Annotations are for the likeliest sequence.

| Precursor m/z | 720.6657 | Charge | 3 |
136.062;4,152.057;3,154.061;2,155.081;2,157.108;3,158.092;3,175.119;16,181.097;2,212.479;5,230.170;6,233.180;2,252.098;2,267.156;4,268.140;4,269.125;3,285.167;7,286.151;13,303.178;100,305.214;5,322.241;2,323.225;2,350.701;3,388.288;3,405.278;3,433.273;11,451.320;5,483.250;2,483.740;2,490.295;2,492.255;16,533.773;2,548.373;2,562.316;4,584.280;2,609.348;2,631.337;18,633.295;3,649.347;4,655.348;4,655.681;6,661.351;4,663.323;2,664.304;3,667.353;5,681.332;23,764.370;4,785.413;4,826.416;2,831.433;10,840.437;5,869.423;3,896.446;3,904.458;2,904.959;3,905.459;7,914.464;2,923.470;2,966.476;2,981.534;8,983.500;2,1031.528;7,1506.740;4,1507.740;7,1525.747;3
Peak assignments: 175.12: y1 +R; 303.18: y2 +Q; 633.30: y5 +TND; 983.50: y8 +PPR; 492.26: y8²⁺; 433.27: b1 +[TMTpro]-Q; 562.32: b2 +E; 157.11: y1-H2O; 158.09: y1-NH3; 285.17: y2-H2O; 286.15: y2-NH3; 869.42: y7-NH3; 966.48: y8-NH3; 483.25: y8-H2O²⁺; 483.74: y8-NH3²⁺; 533.77: y9-H3PO4²⁺; 667.35: y12-H3PO4²⁺; 631.34: b3-H3PO4; 785.41: b5-H3PO4; 405.28: a1; 155.08: internal-PG; 584.28: internal-PRTND; 681.33: internal-PPRTND; 305.21: intact tag
Sequence: [TMTpro]-QES[Phospho]PGIT[Phospho]PPRTNDQR (confidence 99%)
Mods: a TMTpro tag on the N-terminus, phosphorylation on S3 and phosphorylation on T7; Molecular formula: C77[13C]7H141N25[15N]2O35P2; Matched intensity: 63%; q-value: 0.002; From protein: Proliferation marker protein Ki-67 (Mki67, E9PVX6); Neutral mass: 2158.975 Da; Order not fixed by the main ion series: S3-T7, P8-R10, T11-D13

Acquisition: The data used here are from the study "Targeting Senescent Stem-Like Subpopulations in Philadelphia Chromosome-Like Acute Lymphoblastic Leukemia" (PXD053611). The analysed material came from Mus musculus. Experimental condition: run type: fraction series; material: leukemia cells from xenograft; health: CRLF2-rearranged Ph-like B-cell acute lymphoblastic leukemia; treatment: ruxolitinib in vivo; extract: TiO2 phosphopeptide enrichment; mixed channels: ruxolitinib 0, 3, 7, 28, 56 days in two xenograft models; fraction: 6. The protease used was trypsin. Mass spectrometer: Q Exactive HF. Fragmentation method: HCD.